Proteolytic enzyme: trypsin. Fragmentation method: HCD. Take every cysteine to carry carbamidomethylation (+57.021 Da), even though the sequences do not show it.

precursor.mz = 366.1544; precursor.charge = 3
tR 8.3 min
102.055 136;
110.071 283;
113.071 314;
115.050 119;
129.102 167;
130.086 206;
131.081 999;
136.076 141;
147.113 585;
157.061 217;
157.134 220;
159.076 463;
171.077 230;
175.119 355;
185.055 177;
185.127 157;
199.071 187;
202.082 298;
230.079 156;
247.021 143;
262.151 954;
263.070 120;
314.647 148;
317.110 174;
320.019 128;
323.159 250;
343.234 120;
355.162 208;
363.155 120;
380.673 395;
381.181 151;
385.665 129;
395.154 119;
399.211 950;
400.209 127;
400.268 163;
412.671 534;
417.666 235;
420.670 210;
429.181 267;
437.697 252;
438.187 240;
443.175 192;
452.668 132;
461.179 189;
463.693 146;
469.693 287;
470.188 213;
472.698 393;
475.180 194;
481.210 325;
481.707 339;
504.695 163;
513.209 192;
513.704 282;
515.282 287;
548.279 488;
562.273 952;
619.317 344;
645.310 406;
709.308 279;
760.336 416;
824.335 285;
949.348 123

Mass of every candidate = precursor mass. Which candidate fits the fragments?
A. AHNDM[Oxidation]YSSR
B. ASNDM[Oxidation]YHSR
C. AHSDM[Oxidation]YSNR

B, peptide ASNDM[Oxidation]YHSR. Matching the b and y ions to the spectrum gives 3 for A, 11 for B and 2 for C.

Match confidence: 0.99
Assigned peaks: 110.071 -> immonium H | 131.081 -> a2 | 136.076 -> immonium Y | 159.076 -> b2 | 175.119 -> y1 | 202.082 -> int(SN) | 230.079 -> int(ND) | 262.151 -> y2 | 263.070 -> int(DM[Oxidation]) | 317.110 -> int(SND) | 323.159 -> y5-CH4SO++ | 355.162 -> y5++ | 380.673 -> y6-CH4SO++ | 399.211 -> y3 | 412.671 -> y6++ | 437.697 -> y7-CH4SO++ | 452.668 -> b8-H2O++ | 461.179 -> y7-NH3++ | 469.693 -> y7++ | 481.210 -> y8-CH4SO++ | 481.707 -> y8-CH4SO++ isotope | 504.695 -> y8-NH3++ | 513.209 -> y8++ | 562.273 -> y4 | 645.310 -> y5-CH4SO | 709.308 -> y5 | 760.336 -> y6-CH4SO | 824.335 -> y6